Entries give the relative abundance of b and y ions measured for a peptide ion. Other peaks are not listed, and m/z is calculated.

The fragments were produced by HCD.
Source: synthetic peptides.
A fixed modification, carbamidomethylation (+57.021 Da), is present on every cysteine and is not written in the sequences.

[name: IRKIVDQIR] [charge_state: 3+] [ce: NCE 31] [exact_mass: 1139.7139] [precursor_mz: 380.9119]
531.289 → 1000 "y4+"
416.262 → 550 "y3+"
398.287 → 440 "b3+"
630.357 → 360 "y5+"
511.371 → 280 "b4+"
175.119 → 210 "y1+"
288.203 → 210 "y2+"
256.189 → 140 "b4++"
270.192 → 90 "b2+"
305.724 → 80 "b5++"
363.237 → 80 "b6++"
514.322 → 60 "y8++"
610.440 → 50 "b5+"
436.272 → 30 "y7++"
725.467 → 30 "b6+"
199.647 → 20 "b3++"
427.266 → 20 "b7++"
743.441 → 20 "y6+"
853.525 → 10 "b7+"
//

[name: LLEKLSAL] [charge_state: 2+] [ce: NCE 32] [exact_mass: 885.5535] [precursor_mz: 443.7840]
660.393 → 1000 "y6+"
132.102 → 570 "y1+"
773.477 → 400 "y7+"
227.175 → 350 "b2+"
531.350 → 330 "y5+"
484.313 → 320 "b4+"
203.139 → 220 "y2+"
755.466 → 160 "b7+"
403.255 → 110 "y4+"
597.397 → 110 "b5+"
684.429 → 80 "b6+"
356.218 → 60 "b3+"
290.171 → 40 "y3+"
387.242 → 40 "y7++"
//

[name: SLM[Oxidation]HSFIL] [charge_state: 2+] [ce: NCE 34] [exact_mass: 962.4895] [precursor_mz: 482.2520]
719.318 → 1000 "b6+"
132.102 → 987 "y1+"
572.250 → 584 "b5+"
832.402 → 273 "b7+"
485.218 → 260 "b4+"
245.186 → 195 "y2+"
201.123 → 143 "b2+"
348.159 → 78 "b3+"
243.112 → 52 "b4++"
360.163 → 52 "b6++"
763.381 → 39 "y6+"
//

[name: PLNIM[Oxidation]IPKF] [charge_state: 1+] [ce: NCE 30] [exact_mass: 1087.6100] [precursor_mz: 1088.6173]
585.307 → 1000 "b5+"
325.187 → 580 "b3+"
698.391 → 550 "b6+"
438.271 → 370 "b4+"
391.234 → 280 "y3+"
651.353 → 110 "y5+"
211.144 → 80 "b2+"
294.181 → 50 "y2+"
764.438 → 50 "y6+"
878.480 → 50 "y7+"
//

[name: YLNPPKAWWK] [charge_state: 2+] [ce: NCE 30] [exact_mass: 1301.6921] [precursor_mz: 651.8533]
912.509 → 1000 "y7+"
277.155 → 450 "b2+"
513.780 → 430 "y8++"
1026.552 → 360 "y8+"
456.758 → 340 "y7++"
815.456 → 250 "y6+"
391.198 → 240 "b3+"
147.113 → 120 "y1+"
333.192 → 80 "y2+"
519.271 → 70 "y3+"
570.322 → 70 "y9++"
408.232 → 50 "y6++"
590.309 → 50 "y4+"
970.515 → 50 "b8+"
1156.594 → 30 "b9+"
718.404 → 20 "y5+"
1139.636 → 20 "y9+"
//

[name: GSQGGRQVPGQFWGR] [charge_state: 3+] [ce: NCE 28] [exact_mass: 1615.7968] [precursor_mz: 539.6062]
672.850 → 1000 "y12++"
847.421 → 870 "y7+"
424.214 → 700 "y7++"
770.390 → 390 "b8+"
736.879 → 260 "y13++"
565.288 → 250 "y4+"
750.368 → 230 "y6+"
671.322 → 200 "b7+"
418.220 → 150 "y3+"
644.339 → 140 "y11++"
385.699 → 90 "b8++"
693.347 → 90 "y5+"
145.061 → 80 "b2+"
232.140 → 50 "y2+"
336.165 → 50 "b7++"
434.225 → 50 "b9++"
526.765 → 40 "b11++"
175.119 → 30 "y1+"
273.119 → 20 "b3+"
330.141 → 20 "b4+"
462.736 → 20 "b10++"
543.263 → 20 "b6+"
924.465 → 20 "b10+"
347.177 → 10 "y5++"
473.748 → 10 "y8++"
600.299 → 10 "b12++"
615.828 → 10 "y10++"
946.489 → 10 "y8+"
1052.523 → 10 "b11+"
//

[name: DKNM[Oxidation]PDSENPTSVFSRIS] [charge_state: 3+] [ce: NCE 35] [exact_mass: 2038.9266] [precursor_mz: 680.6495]
609.336 → 1000 "y5+"
795.436 → 990 "y7+"
708.404 → 360 "y6+"
462.267 → 340 "y4+"
896.484 → 270 "y8+"
505.208 → 260 "b4+"
1047.405 → 250 "b9+"
993.536 → 230 "y9+"
497.272 → 200 "y9++"
244.129 → 100 "b2+"
717.287 → 90 "b6+"
933.362 → 90 "b8+"
375.235 → 70 "y3+"
106.050 → 60 "y1+"
358.172 → 60 "b3+"
524.206 → 60 "b9++"
305.171 → 40 "y5++"
804.319 → 40 "b7+"
602.260 → 30 "b5+"
219.134 → 20 "y2+"
359.147 → 20 "b6++"
572.732 → 20 "b10++"
623.256 → 20 "b11++"
1107.579 → 20 "y10+"
402.663 → 10 "b7++"
467.185 → 10 "b8++"
666.772 → 10 "b12++"
//

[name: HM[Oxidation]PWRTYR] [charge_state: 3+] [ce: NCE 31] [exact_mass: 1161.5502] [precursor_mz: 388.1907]
439.735 → 1000 "y6++"
439.230 → 140 "y3+"
175.119 → 100 "y1+"
513.253 → 100 "y7++"
285.102 → 50 "b2+"
338.182 → 40 "y2+"
391.209 → 30 "y5++"
298.169 → 10 "y4++"
//